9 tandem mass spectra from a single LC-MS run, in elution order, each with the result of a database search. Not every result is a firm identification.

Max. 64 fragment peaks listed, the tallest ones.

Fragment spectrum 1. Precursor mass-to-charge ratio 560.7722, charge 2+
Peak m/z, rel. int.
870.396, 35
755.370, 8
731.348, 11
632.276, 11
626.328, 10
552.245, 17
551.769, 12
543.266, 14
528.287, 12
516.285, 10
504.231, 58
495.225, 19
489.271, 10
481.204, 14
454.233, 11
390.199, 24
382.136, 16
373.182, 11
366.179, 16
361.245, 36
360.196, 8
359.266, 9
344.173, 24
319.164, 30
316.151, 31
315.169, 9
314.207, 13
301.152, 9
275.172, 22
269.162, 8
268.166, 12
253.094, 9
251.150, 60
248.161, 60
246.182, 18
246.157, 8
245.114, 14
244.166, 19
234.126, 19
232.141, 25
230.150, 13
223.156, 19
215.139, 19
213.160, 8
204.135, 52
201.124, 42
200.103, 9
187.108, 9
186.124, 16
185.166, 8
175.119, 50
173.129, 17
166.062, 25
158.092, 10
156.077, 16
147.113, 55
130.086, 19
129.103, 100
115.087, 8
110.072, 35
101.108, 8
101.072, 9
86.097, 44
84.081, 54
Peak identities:
ion	m/z
immonium K-NH3	84.081
immonium L/I	86.097
immonium K	101.108
immonium H	110.072
y1-H2O	129.103
y1-NH3	130.086
y1	147.113
y2-H2O	186.124
y2-NH3	187.108
y2	204.135
a2	223.156
b2	251.150
y3-H2O	301.152
y3	319.164
b3	366.179
internal-HDE	382.136
y4	390.199
internal-DEHV	481.204
y5	489.271
b4	495.225
y9^2+	504.231
p-H2O^2+	551.769
y6	626.328
b5	632.276
b6	731.348
y7	755.370
y8	870.396
Best match: LHDEHVAN(+0.98)GK
P(correct): 99%
Alternative assignments: none

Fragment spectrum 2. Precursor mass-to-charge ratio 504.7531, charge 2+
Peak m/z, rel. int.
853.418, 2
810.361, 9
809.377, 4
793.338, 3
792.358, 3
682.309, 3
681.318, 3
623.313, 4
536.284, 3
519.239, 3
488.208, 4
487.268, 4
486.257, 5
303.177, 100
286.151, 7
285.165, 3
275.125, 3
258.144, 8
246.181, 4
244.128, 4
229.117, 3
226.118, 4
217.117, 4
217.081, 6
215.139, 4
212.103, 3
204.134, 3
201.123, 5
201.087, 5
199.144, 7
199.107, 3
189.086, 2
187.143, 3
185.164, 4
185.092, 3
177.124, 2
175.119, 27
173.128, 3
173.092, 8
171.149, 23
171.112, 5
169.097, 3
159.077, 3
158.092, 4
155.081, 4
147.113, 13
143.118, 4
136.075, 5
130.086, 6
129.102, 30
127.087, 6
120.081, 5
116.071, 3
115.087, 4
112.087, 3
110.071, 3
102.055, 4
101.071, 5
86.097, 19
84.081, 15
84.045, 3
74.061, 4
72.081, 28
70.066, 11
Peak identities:
ion	m/z
immonium V	72.081
immonium E-H2O	84.045
immonium K-NH3	84.081
immonium Q	101.071
immonium E	102.055
y1-H2O	129.102
y1-NH3	130.086
immonium Y	136.075
y1	147.113
a2	171.149
b2	199.144
y2-H2O	258.144
y4	519.239
y5	682.309
y6-H2O	792.358
y6-NH3	793.338
y6	810.361
Best match: VVQYNQ(+0.98)EK
P(correct): 45%
Alternative assignments: VVQYN(+0.98)QEK [30%]; anything else [25%]

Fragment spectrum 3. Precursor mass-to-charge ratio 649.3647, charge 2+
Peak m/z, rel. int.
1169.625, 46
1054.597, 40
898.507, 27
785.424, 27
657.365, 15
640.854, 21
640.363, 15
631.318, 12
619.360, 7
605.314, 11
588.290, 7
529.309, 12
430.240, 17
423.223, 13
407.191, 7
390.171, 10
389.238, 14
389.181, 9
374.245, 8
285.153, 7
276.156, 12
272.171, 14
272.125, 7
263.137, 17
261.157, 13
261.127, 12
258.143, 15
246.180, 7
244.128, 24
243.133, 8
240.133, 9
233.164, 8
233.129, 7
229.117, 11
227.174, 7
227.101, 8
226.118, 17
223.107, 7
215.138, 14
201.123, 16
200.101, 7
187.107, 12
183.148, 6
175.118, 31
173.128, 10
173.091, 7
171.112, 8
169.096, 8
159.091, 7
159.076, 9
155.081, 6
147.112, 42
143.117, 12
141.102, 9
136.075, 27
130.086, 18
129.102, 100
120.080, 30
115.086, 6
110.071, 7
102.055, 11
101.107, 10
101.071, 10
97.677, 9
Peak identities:
ion	m/z
immonium Q	101.071
a1	101.107
y1	175.118
b2-H2O	226.118
b2-NH3	227.101
internal-VGT-H2O	240.133
b2	244.128
internal-VGT	258.143
internal-DGV	272.125
y2	272.171
internal-QVG	285.153
y4	430.240
y5	529.309
p-H2O^2+	640.363
p-NH3^2+	640.854
y6	657.365
y7	785.424
y8	898.507
y10	1054.597
y11	1169.625
Best match: KDGVLQQVGTPR
P(correct): 99%
Alternative assignments: none

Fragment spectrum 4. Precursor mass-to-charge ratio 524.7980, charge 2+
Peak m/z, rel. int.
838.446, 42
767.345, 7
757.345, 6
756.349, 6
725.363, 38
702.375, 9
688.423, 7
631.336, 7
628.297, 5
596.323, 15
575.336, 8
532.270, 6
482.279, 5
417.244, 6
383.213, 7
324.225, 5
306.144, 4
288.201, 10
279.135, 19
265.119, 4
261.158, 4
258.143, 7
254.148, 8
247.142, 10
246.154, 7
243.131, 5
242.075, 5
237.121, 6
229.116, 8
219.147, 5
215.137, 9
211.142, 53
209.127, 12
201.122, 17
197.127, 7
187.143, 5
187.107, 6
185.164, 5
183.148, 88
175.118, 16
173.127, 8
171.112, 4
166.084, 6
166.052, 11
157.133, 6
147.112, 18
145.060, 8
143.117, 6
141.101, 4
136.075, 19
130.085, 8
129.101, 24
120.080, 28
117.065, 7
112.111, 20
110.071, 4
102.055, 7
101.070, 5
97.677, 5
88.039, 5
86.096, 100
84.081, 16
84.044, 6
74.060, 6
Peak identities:
ion	m/z
immonium E-H2O	84.044
immonium L/I	86.096
immonium E	102.055
immonium H	110.071
y1	175.118
a2	183.148
b2	211.142
internal-IE-CO	215.137
internal-IE	243.131
y2	246.154
b3	324.225
y3	383.213
y4	482.279
y5	596.323
y6	725.363
y7	838.446
Best match: (+26.02)-ALIENVHAR
P(correct): 75%
Alternative assignments: anything else [25%]

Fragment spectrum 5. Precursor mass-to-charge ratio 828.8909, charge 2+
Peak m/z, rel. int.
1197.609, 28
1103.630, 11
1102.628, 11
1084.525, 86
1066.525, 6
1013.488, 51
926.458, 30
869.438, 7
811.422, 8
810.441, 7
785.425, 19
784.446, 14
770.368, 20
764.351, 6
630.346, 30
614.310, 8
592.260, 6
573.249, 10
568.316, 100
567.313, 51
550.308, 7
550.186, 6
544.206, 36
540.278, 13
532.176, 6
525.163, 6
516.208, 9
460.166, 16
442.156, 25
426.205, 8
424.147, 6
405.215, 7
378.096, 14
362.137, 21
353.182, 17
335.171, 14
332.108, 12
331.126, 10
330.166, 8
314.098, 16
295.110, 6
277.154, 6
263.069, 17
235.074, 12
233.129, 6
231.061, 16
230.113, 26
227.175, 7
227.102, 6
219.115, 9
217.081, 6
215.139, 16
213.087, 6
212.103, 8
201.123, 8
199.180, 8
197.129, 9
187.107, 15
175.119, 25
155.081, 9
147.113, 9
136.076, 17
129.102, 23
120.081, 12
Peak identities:
ion	m/z
immonium Y	136.076
y1	175.119
b2	231.061
b3-H2O	314.098
internal-VTE	330.166
b3	332.108
b4-H2O	442.156
b4	460.166
y4	540.278
b5	573.249
y6	770.368
y7	869.438
y8	926.458
y9	1013.488
y10-H2O	1066.525
y10	1084.525
y11	1197.609
Best match: N(+0.98)N(+0.98)TQIASGVTETTYR
P(correct): 99%
Alternative assignments: none

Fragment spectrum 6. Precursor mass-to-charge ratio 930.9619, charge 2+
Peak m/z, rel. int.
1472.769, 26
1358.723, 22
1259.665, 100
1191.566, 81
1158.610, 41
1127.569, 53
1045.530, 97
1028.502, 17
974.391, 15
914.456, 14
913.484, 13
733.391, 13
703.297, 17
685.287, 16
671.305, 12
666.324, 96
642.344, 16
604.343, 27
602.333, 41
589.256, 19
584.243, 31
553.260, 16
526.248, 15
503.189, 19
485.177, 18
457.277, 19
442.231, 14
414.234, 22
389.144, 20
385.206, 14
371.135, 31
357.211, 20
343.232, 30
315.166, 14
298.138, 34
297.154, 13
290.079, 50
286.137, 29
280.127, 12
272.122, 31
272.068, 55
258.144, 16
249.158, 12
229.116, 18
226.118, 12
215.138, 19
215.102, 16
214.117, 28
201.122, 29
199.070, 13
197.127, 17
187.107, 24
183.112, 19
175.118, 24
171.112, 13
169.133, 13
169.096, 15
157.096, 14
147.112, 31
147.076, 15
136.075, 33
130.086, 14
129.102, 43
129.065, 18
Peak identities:
ion	m/z
y1-H2O	129.102
y1-NH3	130.086
y1	147.112
internal-PV-CO	169.133
internal-VT-H2O	183.112
internal-PV	197.127
internal-VT	201.122
internal-VN	214.117
internal-TI	215.138
b2-H2O	272.068
b2	290.079
internal-NVT-H2O	297.154
internal-NVT	315.166
y3	343.232
b3-H2O	371.135
b3	389.144
internal-VNVT	414.234
y4	457.277
b4-H2O	485.177
b4	503.189
b5-H2O	584.243
internal-PTQ(+0.98)FN	589.256
y5	604.343
b6-H2O	685.287
b6	703.297
y6	733.391
y8-H2O	913.484
y8-NH3	914.456
y9-NH3	1028.502
y9	1045.530
y10	1158.610
y11	1259.665
y12	1358.723
y13	1472.769
Best match: EC(+57.02)VNVTINPTQ(+0.98)FNPVK
P(correct): 95%
Alternative assignments: none

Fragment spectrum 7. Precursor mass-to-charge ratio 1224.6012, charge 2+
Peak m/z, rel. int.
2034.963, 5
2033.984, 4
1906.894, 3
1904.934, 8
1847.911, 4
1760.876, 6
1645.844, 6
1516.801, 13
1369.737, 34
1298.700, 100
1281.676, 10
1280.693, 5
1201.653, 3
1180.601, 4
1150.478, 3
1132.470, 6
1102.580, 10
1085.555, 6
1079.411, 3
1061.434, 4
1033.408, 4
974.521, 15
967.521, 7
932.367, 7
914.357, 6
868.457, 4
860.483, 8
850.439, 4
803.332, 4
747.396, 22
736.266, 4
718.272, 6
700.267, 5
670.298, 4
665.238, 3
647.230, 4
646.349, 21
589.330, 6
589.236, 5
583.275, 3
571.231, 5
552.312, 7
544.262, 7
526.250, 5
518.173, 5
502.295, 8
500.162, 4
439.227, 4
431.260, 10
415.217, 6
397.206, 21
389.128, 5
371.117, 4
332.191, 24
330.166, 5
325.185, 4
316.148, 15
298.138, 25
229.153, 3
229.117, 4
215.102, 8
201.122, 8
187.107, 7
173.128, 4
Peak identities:
ion	m/z
internal-VT-CO	173.128
a2	187.107
internal-VT	201.122
b2	215.102
internal-VE	229.117
b3-H2O	298.138
b3	316.148
internal-PVQ	325.185
internal-TVE	330.166
y3	332.191
internal-EGSN(+0.98)	389.128
b4-H2O	397.206
b4	415.217
y4	431.260
internal-PVQN	439.227
y5	502.295
b5-H2O	526.250
b5	544.262
internal-PVQNL	552.312
b6-H2O	583.275
y6	589.330
y7	646.349
b7-H2O	670.298
y8	747.396
b8	803.332
y9	860.483
y10	974.521
b10-H2O	1061.434
y11-NH3	1085.555
y11	1102.580
b11-H2O	1132.470
b11	1150.478
y12	1201.653
y13-H2O	1280.693
y13-NH3	1281.676
y13	1298.700
y14	1369.737
y15	1516.801
y16	1645.844
y17	1760.876
y18	1847.911
y19	1904.934
y20	2033.984
Best match: DVTVEGSN(+0.98)EFAPVQNLTGSAVGQK
P(correct): 99%
Alternative assignments: none

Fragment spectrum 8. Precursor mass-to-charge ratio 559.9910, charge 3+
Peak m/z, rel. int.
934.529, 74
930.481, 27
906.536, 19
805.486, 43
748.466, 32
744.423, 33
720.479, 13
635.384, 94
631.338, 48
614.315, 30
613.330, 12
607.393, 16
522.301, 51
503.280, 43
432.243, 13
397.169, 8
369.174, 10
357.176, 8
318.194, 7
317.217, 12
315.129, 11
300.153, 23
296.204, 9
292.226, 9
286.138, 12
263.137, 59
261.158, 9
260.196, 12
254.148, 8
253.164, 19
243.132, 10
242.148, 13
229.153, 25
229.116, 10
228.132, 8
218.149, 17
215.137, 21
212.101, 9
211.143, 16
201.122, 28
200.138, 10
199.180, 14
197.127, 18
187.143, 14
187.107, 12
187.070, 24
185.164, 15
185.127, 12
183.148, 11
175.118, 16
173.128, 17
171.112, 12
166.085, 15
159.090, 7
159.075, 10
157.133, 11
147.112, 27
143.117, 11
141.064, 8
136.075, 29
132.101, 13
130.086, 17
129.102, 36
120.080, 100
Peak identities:
ion	m/z
y1-H2O	129.102
y1-NH3	130.086
internal-LG-CO	143.117
y1	147.112
internal-GE-CO	159.075
internal-LG	171.112
internal-GE	187.070
y2-H2O	200.138
y2-NH3	201.122
internal-EL-CO	215.137
y2	218.149
internal-IQ	242.148
internal-EL	243.132
internal-ADV	286.138
b2	296.204
internal-LGE	300.153
internal-QAD	315.129
y3	317.217
b5^2+	318.194
internal-ADVA	357.176
y4	432.243
y5	503.280
b4	522.301
a5	607.393
y6-H2O	613.330
y6-NH3	614.315
y6	631.338
b5	635.384
y7	744.423
b6	748.466
b7	805.486
a8	906.536
y9	930.481
b8	934.529
Best match: (+26.02)-LRPELLGEIQADVAK
P(correct): 80%
Alternative assignments: anything else [20%]

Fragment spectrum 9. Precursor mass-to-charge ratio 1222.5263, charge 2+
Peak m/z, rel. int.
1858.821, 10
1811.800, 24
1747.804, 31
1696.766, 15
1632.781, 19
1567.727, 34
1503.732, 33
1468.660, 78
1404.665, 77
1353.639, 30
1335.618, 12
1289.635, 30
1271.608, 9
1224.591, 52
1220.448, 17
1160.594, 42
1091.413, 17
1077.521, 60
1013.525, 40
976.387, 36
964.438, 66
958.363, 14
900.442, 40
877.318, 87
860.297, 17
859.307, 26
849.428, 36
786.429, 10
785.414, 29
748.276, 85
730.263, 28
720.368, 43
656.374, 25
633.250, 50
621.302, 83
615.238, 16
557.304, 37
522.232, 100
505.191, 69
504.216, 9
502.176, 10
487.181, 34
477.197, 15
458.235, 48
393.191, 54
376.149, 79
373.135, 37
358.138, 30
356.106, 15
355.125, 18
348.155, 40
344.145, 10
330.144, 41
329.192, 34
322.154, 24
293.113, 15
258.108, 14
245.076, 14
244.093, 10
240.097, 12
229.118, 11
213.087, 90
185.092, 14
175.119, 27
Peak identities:
ion	m/z
y1	175.119
a2	185.092
b2	213.087
internal-EV	229.118
internal-EQ-H2O	240.097
internal-QD	244.093
internal-DE	245.076
internal-EQ	258.108
internal-YE	293.113
y2	322.154
y3-CH4SO	329.192
internal-DEV	344.145
a3	348.155
internal-EQD-H2O	355.125
b3-H2O	358.138
internal-EQD	373.135
b3	376.149
y3	393.191
y4-CH4SO	458.235
a4	477.197
b4-H2O	487.181
internal-EQDE	502.176
b4	505.191
y4	522.232
y5-CH4SO	557.304
b5-H2O	615.238
y5	621.302
b5	633.250
y6-CH4SO	656.374
y6	720.368
b6-H2O	730.263
b6	748.276
y7-CH4SO	785.414
b7-H2O	859.307
b7-NH3	860.297
b7	877.318
y8-CH4SO	900.442
y8	964.438
b8	976.387
y9-CH4SO	1013.525
y9	1077.521
b9	1091.413
y10-CH4SO	1160.594
b10	1220.448
y10	1224.591
y11-CH4SO	1289.635
y11-H2O	1335.618
y11	1353.639
y12-CH4SO	1404.665
y12	1468.660
y13-CH4SO	1503.732
y13	1567.727
y14-CH4SO	1632.781
y14	1696.766
y15-CH4SO	1747.804
y15	1811.800
Best match: (+26.02)-EGYEQDEVDEFLDEVVEAM(+15.99)R
P(correct): 90%
Alternative assignments: none

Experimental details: The protease here was trypsin. Instrument used: Q Exactive Plus. Fragmentation used: HCD.